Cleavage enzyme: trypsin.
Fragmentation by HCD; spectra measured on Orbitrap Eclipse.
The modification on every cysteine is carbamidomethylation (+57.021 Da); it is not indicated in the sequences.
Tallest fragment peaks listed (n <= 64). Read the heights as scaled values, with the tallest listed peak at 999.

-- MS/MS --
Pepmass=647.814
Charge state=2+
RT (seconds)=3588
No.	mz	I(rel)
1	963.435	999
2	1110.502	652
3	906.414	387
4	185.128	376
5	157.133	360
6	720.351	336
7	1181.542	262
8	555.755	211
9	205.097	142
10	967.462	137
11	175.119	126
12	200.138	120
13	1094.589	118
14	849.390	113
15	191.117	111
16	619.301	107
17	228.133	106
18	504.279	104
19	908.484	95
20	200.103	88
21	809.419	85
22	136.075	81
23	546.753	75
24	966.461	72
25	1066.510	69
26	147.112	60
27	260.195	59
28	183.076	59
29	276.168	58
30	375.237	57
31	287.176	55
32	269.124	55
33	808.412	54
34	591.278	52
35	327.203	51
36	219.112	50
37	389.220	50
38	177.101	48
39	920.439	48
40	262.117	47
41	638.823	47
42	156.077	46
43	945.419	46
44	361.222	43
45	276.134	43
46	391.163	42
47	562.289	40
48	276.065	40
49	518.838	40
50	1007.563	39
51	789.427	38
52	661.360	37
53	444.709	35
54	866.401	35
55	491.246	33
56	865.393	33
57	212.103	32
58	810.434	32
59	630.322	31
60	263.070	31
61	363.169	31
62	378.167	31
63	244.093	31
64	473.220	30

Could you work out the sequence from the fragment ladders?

The neutral mass of the precursor (m/z 647.814, 2+) is 1293.613 Da.

y ions read from the C-terminal end; the starting point is water plus a proton (19.018):
y1 175.119: +156.101 = R
y2 276.168: +101.049 = T
y3 375.237: +99.069 = V
y4 504.279: +129.042 = E
y5 619.301: +115.022 = D
y6 720.351: +101.050 = T
y7 849.390: +129.039 = E
y8 906.414: +57.024 = G
y9 963.435: +57.021 = G
y10 1110.502: +147.067 = F
y11 1181.542: +71.040 = A
MH+ - last y ion: 113.08 = L/I

b ions in order from the N-terminus, measured from a proton (1.007):
b2 185.128: +184.121 = possibly A + L/I
b4 389.220: +204.092 = possibly F + G

The peptide assignment is IAFGGETDEVTR, for which the calculated mass is 1293.620 Da. The ladders do not distinguish L from I.

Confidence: confident
Peak annotations: 963.44 y9 | 1110.50 y10 | 906.41 y8 | 185.13 b2 | 157.13 a2 | 720.35 y6 | 1181.54 y11 | 555.76 y10^2 | 205.10 int FG | 175.12 y1 | 849.39 y7 | 191.12 int AF-CO | 619.30 y5 | 504.28 y4 | 546.75 y10-H2O^2 | 276.17 y2 | 375.24 y3 | 591.28 y11^2 | 219.11 int AF | 389.22 b4 | 177.10 int FG-CO | 262.12 int FGG | 945.42 y9-H2O | 361.22 a4 | 276.13 int AFG | 391.16 int FGGE | 444.71 y8-H2O^2 | 244.09 int GGE | 473.22 y9-H2O^2